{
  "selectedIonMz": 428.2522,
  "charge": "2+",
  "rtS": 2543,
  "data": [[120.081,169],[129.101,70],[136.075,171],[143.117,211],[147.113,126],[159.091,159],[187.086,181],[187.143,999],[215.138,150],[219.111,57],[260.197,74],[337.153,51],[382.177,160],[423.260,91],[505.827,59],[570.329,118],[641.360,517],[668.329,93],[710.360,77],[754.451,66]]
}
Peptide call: TLAFYLK
Confidence in the match: 99%
Close rivals: -
PTMs: none
Formula: C43H66N8O10
Calculated monoisotopic mass: 854.4902 Da
Precursor error: -0.4 ppm
Intensity explained: 77%
Protein match: AT-rich interactive domain-containing protein arid-1 (arid-1, A0A0K3AXH1)
Position in protein: 1080-1086
Species: Caenorhabditis elegans
Observed mass: 854.490 Da
Order not fixed by the main ion series: none
Identified fragments:
120.081: immonium F
129.101: y1-H2O
136.075: immonium Y
147.113: y1
187.143: a2
215.138: b2
219.111: AF internal
260.197: y2
382.177: AFY internal
423.260: y3
570.329: y4
641.360: y5
754.451: y6

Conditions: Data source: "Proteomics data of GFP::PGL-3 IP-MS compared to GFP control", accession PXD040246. Species: Caenorhabditis elegans. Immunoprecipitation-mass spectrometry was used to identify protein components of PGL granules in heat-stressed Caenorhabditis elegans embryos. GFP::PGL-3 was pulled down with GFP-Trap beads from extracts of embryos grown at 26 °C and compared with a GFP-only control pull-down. Experimental condition: material: embryos; treatment: heat stress (26 °C); extract: GFP-Trap immunoprecipitation. Proteins were proteolysed with trypsin. Data were collected with HCD fragmentation on Orbitrap Exploris 480.